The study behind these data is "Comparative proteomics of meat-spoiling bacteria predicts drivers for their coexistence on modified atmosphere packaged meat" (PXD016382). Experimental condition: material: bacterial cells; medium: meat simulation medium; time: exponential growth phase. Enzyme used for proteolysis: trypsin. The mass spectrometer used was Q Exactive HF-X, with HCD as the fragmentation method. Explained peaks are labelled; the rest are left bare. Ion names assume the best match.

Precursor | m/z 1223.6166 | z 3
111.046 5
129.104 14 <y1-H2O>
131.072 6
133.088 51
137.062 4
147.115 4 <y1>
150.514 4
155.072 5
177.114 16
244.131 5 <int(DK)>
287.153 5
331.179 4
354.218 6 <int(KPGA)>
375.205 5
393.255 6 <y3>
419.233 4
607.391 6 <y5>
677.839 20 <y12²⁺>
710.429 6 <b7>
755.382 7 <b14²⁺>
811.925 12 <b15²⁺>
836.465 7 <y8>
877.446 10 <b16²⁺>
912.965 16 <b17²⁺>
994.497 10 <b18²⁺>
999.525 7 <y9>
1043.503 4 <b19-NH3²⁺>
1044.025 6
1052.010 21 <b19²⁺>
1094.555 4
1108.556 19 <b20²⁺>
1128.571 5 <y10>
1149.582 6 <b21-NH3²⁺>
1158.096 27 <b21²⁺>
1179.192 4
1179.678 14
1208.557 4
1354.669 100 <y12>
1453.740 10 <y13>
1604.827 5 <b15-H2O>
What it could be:
1. IDKPGAKPDDVMNQLMAYDLVPEEYGGDTIFVK (confidence 0.90)
Precursor error: +13.3 ppm | Intensity explained: 70% | Cleavages seen: 15 of 32 | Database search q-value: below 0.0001